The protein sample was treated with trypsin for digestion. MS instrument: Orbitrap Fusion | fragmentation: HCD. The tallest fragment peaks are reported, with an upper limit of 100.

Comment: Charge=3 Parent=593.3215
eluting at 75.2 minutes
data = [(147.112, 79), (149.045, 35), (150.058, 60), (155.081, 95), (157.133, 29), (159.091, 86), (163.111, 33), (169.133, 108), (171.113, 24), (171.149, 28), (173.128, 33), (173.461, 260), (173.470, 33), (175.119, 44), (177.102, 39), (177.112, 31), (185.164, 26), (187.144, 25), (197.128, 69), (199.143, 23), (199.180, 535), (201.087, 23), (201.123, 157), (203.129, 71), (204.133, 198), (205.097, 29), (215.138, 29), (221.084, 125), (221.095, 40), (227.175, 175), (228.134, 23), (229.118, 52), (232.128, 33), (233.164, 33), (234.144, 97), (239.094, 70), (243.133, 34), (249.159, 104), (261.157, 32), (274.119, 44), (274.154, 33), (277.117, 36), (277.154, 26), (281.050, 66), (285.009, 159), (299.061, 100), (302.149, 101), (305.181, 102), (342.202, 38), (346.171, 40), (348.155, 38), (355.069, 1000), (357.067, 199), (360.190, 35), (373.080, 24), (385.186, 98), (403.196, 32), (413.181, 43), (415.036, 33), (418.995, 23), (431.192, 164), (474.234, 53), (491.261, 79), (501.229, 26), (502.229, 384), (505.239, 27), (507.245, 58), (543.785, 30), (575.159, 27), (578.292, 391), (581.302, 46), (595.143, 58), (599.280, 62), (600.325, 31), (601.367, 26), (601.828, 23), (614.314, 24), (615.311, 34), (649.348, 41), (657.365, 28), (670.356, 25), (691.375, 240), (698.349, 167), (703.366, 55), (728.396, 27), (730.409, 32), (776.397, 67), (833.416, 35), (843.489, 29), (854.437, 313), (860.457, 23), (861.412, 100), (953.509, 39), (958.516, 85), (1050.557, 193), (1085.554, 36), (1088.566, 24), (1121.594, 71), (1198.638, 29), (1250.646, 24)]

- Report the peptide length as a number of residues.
  The peptide is 16 residues long.

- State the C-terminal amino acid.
  That is lysine (K).

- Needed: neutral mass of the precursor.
  1776.943 Da = 3 × (m/z − 1.00728).

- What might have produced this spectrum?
  LIPGFEAPVYISWASK - very strong

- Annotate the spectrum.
  147.112 y1+, 159.091 Imm-W, 199.180 a2+, 227.175 b2+, 234.144 y2+, 302.149 PGF internal, 305.181 y3+, 348.155 FEA internal, 360.190 PVY internal, 431.192 PGFE internal, 474.234 y4-NH3+, 491.261 y4+, 502.229 PGFEA internal, 578.292 y5+, 599.280 PGFEAP internal, 657.365 b6+, 691.375 y6+, 728.396 b7+, 776.397 y14++, 854.437 y7+, 953.509 y8+, 1050.557 y9+, 1121.594 y10+, 1250.646 y11+

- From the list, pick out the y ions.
  y1, y2, y3, y4, y5, y6, y7, y8, y9, y10, y11 and y14.

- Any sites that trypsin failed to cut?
  Zero missed sites.